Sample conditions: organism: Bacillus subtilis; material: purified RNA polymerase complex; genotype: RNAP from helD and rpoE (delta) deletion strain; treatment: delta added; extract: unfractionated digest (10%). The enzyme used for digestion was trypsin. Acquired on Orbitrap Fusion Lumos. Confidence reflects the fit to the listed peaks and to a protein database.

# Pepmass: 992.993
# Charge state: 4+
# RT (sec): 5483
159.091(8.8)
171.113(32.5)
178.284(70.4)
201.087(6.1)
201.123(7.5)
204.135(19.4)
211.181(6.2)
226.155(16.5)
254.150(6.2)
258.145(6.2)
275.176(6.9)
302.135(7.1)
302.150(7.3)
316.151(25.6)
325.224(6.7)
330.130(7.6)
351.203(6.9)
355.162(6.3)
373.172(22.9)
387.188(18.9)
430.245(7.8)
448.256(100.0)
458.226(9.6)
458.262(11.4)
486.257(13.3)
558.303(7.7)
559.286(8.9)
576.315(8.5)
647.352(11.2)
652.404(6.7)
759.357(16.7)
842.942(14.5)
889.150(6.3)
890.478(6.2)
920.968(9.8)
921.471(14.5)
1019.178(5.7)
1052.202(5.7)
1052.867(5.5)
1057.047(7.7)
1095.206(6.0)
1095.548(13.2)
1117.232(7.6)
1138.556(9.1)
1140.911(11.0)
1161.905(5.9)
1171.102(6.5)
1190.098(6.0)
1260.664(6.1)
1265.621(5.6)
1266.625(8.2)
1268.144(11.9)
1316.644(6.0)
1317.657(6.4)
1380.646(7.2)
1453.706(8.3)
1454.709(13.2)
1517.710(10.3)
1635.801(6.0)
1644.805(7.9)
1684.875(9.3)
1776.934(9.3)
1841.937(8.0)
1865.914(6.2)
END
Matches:
1. AVSDLAEEVDM[Oxidation]EPVKEVVATPLLHDTM[Oxidation]QELAQPFGK (0.90)
Mods: oxidation on M11 and oxidation on M27 | Elemental formula: C173H278N42O60S2 | Bonds covered: 16 of 35 | Order not fixed by the main ion series: A1-V2, A6-E7, D10-T20, P21-L23, T26-L30, G35-K36
Labelled peaks: 204.135 is y2 | 351.203 is y3 | 448.256 is y4 | 576.315 is y5 | 647.352 is y6 | 1265.621 is y11 | 1380.646 is y12 | 1517.710 is y13 | 759.357 is y13^2+ | 920.968 is y16^2+ | 1019.178 is y27^3+ | 1052.202 is y28^3+ | 1095.206 is y29^3+ | 1161.905 is y31^3+ | 171.113 is b2 | 258.145 is b3 | 373.172 is b4 | 486.257 is b5 | 430.245 is y4-H2O | 559.286 is y5-NH3 | 1316.644 is y12-CH4SO | 1453.706 is y13-CH4SO | 1776.934 is y16-CH4SO | 355.162 is b4-H2O | 458.262 is a5 | 201.087 is AE internal | 302.135 is VSD internal | 302.150 is PFG internal | 316.151 is SDL internal | 325.224 is PVK internal | 330.130 is AEE internal | 387.188 is SDLA internal | 652.404 is PVKEVV internal | 921.471 is y16^2+ isotope | 1095.548 is y29^3+ isotope | 1266.625 is y11 isotope | 1317.657 is y12-CH4SO isotope | 1454.709 is y13-CH4SO isotope